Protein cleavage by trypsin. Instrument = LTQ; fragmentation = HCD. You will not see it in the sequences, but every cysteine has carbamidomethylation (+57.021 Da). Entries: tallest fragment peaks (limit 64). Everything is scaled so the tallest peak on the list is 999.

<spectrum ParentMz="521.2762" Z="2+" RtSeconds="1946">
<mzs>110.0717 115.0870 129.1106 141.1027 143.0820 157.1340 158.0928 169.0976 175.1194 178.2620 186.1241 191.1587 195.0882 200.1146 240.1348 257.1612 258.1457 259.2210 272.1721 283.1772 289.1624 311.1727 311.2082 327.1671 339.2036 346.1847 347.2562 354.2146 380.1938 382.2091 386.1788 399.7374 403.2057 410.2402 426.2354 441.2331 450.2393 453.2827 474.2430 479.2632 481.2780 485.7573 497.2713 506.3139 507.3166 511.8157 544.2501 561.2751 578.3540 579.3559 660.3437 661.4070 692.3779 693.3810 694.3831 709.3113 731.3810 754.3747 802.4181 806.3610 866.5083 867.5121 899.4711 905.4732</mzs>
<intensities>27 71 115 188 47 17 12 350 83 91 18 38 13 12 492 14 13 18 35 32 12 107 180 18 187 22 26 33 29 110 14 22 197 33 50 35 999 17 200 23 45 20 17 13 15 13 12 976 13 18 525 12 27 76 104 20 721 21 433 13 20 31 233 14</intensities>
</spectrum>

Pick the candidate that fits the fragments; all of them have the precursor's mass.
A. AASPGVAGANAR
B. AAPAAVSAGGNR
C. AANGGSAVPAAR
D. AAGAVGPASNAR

B: AAPAAVSAGGNR. For the b and y ions, the match counts are 6 for A, 17 for B, 5 for C and 5 for D.

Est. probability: 99%
Fragment ions: 115.09 a2, 141.10 AP-CO internal, 143.08 b2, 158.09 y1-NH3, 169.10 AP internal, 175.12 y1, 240.13 b3, 258.15 AVS internal, 283.18 a4, 289.16 y2, 311.17 b4, 339.20 PAAV internal, 346.18 y3, 354.21 a5, 382.21 b5, 386.18 y4-NH3, 403.21 y4, 426.24 PAAVS internal, 441.23 y10-H2O²⁺, 450.24 y10²⁺, 453.28 a6, 474.24 y5, 481.28 b6, 485.76 y11²⁺, 497.27 PAAVSA internal, 544.25 y6-NH3, 561.28 y6, 660.34 y7, 731.38 y8, 802.42 y9, 899.47 y10